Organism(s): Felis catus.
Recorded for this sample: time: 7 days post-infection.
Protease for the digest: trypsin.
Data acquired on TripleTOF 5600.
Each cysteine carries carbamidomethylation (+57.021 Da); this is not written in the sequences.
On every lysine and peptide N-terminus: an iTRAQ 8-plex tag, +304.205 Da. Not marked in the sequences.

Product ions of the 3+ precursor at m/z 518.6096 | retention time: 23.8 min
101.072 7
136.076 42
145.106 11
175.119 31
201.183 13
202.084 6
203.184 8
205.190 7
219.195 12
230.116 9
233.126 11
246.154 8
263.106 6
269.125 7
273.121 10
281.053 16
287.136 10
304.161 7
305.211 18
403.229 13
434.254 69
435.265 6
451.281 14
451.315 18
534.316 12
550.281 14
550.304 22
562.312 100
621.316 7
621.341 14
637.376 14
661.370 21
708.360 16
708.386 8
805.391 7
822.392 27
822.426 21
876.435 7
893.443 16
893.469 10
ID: EQVANSAFVER (very strong)
Modified residues: only the fixed ones
Explained intensity: 59%
Backbone bonds with an ion: 10 of 10
Protein match: Histidine kinase/HSP90-like ATPase domain-containing protein (HSP90AB1, A0ABI7XV76)
Organism: Felis catus
Residues the ladder does not order: none
Assignments: y1 (175.119) | y2 (304.161) | y3 (403.229) | y4 (550.304) | y5 (621.341) | y6 (708.360) | y7 (822.426) | y8 (893.443) | b1 (434.254) | b2 (562.312) | b3 (661.370) | y2-NH3 (287.136) | y7-NH3 (805.391) | y8-NH3 (876.435) | a2 (534.316) | internal NS (202.084) | Imm-Q (101.072) | whole tag (305.211)